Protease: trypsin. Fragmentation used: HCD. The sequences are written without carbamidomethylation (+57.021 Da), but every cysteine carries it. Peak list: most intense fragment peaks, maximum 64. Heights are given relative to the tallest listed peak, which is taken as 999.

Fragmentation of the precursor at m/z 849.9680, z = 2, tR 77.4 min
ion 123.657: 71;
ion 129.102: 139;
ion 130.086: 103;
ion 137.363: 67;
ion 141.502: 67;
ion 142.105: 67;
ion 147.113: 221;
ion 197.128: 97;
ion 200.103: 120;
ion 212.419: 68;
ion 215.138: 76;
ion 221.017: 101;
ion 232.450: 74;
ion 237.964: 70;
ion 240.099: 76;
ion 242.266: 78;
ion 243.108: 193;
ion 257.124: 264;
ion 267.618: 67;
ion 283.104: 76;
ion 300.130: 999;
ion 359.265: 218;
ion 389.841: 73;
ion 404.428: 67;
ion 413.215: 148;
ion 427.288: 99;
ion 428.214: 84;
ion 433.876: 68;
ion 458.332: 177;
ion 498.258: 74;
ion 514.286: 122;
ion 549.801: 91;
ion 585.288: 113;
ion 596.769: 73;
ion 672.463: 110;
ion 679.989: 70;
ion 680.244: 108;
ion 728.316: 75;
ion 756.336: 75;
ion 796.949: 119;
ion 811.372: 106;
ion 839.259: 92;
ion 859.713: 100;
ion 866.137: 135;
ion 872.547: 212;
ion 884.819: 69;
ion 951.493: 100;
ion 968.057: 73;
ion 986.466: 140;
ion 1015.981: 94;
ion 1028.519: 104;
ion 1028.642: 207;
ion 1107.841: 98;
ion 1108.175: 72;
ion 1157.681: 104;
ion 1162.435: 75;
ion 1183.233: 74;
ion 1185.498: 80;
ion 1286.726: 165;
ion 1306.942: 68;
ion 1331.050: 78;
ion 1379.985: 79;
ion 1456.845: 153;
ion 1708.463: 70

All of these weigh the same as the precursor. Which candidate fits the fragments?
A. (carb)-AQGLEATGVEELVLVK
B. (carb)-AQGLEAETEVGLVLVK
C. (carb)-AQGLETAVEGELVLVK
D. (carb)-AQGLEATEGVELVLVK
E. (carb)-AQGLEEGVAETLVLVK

Answer: E

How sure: 99%
What each peak is: y1 = 147.113 | y3 = 359.265 | y4 = 458.332 | y6 = 672.463 | y8 = 872.547 | y10 = 1028.642 | y11 = 1157.681 | y12 = 1286.726 | y14 = 1456.845 | b2 = 243.108 | b3 = 300.130 | b4 = 413.215 | b7 = 728.316 | y1-H2O = 129.102 | y1-NH3 = 130.086 | b3-NH3 = 283.104 | internal TL-H2O = 197.128 | internal TL = 215.138 | internal TLVL = 427.288 | internal QGLE = 428.214